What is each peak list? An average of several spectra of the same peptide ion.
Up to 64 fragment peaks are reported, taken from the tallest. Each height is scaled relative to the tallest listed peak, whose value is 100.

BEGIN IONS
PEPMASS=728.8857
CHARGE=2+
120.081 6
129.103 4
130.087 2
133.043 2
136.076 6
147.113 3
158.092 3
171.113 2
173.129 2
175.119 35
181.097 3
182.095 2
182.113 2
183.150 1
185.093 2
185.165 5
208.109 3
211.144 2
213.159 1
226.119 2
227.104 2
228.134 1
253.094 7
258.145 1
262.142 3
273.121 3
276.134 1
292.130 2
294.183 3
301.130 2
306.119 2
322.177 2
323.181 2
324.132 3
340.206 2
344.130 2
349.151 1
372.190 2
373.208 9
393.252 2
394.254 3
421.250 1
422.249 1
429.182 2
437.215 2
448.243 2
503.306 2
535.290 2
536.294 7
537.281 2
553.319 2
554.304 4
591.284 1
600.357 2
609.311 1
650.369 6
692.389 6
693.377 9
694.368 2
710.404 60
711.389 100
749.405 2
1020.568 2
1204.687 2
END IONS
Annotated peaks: {"253.094": "b2", "129.103": "y1-18", "147.113": "y1", "324.132": "b3", "262.142": "y2", "448.243": "y4", "749.405": "y7", "1020.568": "y10", "130.087": "y1-17", "306.119": "b3-18", "437.215": "b4", "1204.687": "y12", "609.311": "b6", "591.284": "b6-18"}
Match: HDALTAVTSLSVDK
Match confidence: strong, 90%
PTMs: none
Calculated mass: 1455.7569 Da
Matched intensity: 10%

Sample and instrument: The analysed material came from Escherichia coli. Dissociation method: HCD.